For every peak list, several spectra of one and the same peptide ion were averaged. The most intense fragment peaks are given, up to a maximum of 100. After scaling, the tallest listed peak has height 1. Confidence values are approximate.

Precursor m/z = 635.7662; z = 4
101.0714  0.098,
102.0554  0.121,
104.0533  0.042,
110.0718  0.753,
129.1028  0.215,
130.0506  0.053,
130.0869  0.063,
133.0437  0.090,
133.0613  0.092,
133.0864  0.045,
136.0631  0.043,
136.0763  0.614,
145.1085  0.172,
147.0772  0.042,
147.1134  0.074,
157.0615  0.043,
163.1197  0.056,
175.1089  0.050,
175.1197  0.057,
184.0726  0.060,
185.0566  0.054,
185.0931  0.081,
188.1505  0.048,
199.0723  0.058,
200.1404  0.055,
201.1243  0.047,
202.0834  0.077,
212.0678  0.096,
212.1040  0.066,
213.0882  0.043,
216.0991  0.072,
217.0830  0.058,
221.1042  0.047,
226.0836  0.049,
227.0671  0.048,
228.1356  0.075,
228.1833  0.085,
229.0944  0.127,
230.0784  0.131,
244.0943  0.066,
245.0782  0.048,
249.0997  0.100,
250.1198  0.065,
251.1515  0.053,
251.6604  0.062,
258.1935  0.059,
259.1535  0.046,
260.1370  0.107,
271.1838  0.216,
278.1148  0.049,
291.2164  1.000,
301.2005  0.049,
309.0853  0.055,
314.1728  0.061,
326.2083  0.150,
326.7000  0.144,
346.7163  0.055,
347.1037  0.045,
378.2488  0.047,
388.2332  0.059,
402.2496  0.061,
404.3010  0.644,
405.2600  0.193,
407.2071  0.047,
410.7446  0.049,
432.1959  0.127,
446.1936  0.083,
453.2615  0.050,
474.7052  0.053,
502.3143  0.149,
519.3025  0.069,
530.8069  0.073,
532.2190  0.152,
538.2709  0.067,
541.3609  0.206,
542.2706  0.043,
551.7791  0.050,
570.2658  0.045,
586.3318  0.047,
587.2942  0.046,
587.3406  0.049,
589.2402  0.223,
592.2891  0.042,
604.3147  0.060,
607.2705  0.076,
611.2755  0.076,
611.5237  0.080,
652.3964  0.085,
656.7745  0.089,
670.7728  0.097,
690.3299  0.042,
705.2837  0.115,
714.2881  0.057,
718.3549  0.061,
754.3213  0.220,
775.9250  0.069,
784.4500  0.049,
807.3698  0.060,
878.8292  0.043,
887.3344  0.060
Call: (+144.10)-DFYS(+79.97)DHGDNYSC(+57.02)ADQHLK(+144.10) (0.99)
Modified residues: an iTRAQ 4-plex tag on the N-terminus, phosphorylation on S4, carbamidomethylation on C12 and an iTRAQ 4-plex tag on K18
Chemical formula: C100[13C]6H151N28[15N]2O39PS
Theoretical neutral mass: 2539.0355 Da
Matched intensity: 58%
Residues the ladder does not order: S4-D8, N9-Y10, S11-A13, D14-Q15
Annotation:
291.2164 y1
404.3010 y2
541.3609 y3
271.1838 y3++
784.4500 y5
551.7791 y8++
690.3299 y10++
260.1370 b1
407.2071 b2
570.2658 b3
652.3964 y4-NH3
326.7000 y4-NH3++
754.3213 b5-H3PO4
446.1936 b6-H3PO4++
474.7052 b7-H3PO4++
532.2190 b8-H3PO4++
589.2402 b9-H3PO4++
670.7728 b10-H3PO4++
714.2881 b11-H3PO4++
887.3344 b14-H3PO4++
542.2706 a3
611.2755 prec-H3PO4++++
202.0834 int. DN-CO
216.0991 int. DQ-CO
230.0784 int. DN
244.0943 int. DQ
250.1198 int. NY-CO
251.1515 int. HL
278.1148 int. NY
347.1037 int. C(+57.02)AD
101.0714 immonium Q
110.0718 immonium H
133.0437 immonium C(cam)
136.0763 immonium Y
145.1085 intact tag
611.5237 prec-H3PO4++++ M+1

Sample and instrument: Organism: Plasmodium falciparum. The method of fragmentation was HCD.